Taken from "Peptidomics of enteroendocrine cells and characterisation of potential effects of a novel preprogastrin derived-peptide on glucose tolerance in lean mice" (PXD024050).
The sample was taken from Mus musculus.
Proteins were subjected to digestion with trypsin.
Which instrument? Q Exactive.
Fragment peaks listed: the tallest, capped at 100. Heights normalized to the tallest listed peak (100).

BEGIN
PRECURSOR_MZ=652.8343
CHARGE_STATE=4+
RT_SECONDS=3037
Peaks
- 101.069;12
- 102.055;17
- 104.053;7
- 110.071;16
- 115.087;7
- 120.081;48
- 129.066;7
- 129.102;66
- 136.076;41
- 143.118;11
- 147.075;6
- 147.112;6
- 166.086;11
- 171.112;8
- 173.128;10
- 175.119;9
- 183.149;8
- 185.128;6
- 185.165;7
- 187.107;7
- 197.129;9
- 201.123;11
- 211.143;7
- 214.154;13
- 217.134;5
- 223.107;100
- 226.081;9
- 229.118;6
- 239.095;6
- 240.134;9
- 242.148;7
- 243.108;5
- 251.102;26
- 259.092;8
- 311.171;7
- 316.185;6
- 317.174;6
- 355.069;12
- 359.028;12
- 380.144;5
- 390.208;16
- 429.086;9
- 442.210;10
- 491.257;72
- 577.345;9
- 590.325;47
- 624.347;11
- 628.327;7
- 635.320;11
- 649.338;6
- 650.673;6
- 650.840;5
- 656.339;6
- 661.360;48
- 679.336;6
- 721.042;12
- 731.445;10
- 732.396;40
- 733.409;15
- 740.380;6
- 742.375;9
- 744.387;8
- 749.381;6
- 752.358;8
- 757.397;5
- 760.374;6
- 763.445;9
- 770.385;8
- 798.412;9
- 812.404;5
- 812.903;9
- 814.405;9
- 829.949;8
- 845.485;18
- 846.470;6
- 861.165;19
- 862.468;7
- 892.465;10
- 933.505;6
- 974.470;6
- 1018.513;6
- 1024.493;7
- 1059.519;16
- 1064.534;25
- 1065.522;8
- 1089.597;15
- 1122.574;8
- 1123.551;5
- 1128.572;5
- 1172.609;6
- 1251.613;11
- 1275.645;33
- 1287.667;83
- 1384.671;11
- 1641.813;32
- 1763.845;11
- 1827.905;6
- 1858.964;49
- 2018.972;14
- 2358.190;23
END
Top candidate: SYENQKPPFDAKNPFLAAVTTNR 0.99
Chemical formula: C117H178N32O36
Calculated monoisotopic mass: 2607.3082 Da
Error: -0.0 ppm
Intensity explained: 48%
Backbone bonds with an ion: 11 of 22
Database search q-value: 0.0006
Protein: NADPH--cytochrome P450 reductase (Por, P37040)
Measured neutral mass: 2607.308 Da
Peaks accounted for: a2 = 223.107 | y4 = 491.257 | y17 = 1858.964 | imm(F) = 120.081 | y6 = 661.360 | y5 = 590.325 | imm(Y) = 136.076 | y7 = 732.396 | b2 = 251.102 | y21 = 2358.190 | y8 = 845.485 | imm(E) = 102.055 | y3 = 390.208 | b19^2 = 1059.519 | y10 = 1089.597 | b18 = 2018.972 | imm(Q) = 101.069 | b15 = 1763.845 | int(AV-CO) = 143.118 | int(VT) = 201.123 | int(VT-CO) = 173.128 | y1 = 175.119 | int(AV) = 171.112 | int(AAV) = 242.148 | int(PPFDAK) = 656.339 | int(LA) = 185.128 | b13^2 = 760.374 | b17^2 = 974.470 | b20^3 = 740.380 | b3 = 380.144 | int(NQ) = 243.108